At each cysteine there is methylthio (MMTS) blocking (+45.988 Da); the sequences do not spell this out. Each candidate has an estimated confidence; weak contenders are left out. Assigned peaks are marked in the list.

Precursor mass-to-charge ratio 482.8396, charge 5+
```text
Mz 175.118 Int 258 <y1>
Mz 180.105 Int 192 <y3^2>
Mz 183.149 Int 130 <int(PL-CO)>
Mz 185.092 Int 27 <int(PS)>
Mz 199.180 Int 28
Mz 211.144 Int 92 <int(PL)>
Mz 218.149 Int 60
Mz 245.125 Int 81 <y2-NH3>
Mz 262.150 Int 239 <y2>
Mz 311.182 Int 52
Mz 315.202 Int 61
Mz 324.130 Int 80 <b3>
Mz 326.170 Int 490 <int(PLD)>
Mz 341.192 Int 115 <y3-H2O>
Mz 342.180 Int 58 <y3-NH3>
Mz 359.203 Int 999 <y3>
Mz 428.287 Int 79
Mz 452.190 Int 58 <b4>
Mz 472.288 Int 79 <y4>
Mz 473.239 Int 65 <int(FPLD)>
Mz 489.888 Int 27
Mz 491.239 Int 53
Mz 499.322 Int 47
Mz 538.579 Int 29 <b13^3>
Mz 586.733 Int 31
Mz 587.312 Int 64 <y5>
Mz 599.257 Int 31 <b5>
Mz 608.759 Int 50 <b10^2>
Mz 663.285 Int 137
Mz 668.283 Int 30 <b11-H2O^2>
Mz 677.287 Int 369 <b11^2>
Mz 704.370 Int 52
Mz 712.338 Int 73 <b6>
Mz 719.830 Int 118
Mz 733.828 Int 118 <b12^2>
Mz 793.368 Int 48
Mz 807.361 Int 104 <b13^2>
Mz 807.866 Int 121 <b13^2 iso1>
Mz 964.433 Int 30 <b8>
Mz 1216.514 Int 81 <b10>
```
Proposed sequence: DAHQFLHDHDHIFPLDLPSR (very high)
Elemental formula: C109H156N32O31; Precursor error: +0.1 ppm; Matched intensity: 84%; Order not fixed by the main ion series: D1-H3, H7-D8, H9-D10, P14-L15

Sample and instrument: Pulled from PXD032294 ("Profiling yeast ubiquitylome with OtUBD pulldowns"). The material is from Saccharomyces cerevisiae. Recorded for this sample: material: whole cell lysate, affinity pulldown eluate; medium: YPD; time: mid-exponential phase. The digesting enzyme was trypsin. Analysis was carried out on Q Exactive.